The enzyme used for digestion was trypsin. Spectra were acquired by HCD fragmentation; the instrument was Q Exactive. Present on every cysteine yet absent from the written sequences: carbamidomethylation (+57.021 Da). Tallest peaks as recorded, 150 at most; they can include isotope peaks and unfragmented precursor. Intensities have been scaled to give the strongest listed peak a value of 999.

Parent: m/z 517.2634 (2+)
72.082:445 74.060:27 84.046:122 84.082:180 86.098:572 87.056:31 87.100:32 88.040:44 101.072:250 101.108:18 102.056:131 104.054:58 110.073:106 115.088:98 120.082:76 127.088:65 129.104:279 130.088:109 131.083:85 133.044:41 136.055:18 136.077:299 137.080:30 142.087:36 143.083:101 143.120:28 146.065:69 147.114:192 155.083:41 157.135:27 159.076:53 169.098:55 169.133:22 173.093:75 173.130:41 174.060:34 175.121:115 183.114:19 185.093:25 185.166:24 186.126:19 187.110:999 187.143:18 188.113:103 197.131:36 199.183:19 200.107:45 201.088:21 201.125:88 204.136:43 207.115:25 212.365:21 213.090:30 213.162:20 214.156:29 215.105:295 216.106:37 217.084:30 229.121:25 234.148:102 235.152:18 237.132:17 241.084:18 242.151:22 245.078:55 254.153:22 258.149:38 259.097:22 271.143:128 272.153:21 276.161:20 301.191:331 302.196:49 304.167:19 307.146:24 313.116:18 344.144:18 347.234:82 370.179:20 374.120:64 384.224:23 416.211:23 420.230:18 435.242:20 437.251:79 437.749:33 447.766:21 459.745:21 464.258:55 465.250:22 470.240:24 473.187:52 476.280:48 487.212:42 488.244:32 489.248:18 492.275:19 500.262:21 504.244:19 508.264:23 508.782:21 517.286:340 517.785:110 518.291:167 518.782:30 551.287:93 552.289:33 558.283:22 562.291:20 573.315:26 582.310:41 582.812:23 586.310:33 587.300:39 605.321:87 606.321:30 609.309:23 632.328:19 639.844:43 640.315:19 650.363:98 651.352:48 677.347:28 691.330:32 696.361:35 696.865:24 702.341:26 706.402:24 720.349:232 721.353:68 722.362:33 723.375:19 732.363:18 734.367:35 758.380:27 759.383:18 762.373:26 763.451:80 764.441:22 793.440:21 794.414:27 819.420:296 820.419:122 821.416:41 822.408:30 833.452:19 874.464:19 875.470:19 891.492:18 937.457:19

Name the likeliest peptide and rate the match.
DVVDEELSK
Reliability: 99%

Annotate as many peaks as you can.
72.082 → imm. V
84.046 → imm. E-H2O
84.082 → imm. K-NH3
86.098 → imm. L/I
87.100 → imm. L/I+i
88.040 → a1
101.108 → imm. K
102.056 → imm. E
129.104 → y1-H2O
130.088 → y1-NH3
147.114 → y1
173.130 → internal LS-CO
183.114 → internal LS-H2O
187.110 → a2
188.113 → a2+i
201.125 → internal LS
215.105 → b2
216.106 → b2+i
217.084 → internal DE-CO
234.148 → y2
235.152 → y2+i
241.084 → internal EE-H2O
245.078 → internal DE
259.097 → internal EE
347.234 → y3
459.745 → y8^2
476.280 → y4
487.212 → internal DEEL
508.264 → parent-H2O^2
605.321 → y5
606.321 → y5+i
702.341 → y6-H2O
720.349 → y6
721.353 → y6+i
722.362 → y6+2i
819.420 → y7
820.419 → y7+i
821.416 → y7+2i

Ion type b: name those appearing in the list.
b2.

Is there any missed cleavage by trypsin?
None.

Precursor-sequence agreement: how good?
Since the calculated m/z is 517.2560, the error works out to +14.2 ppm.

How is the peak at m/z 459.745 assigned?
m/z 459.745, ion y8^2, the last 8 residues (VVDEELSK), charge 2+.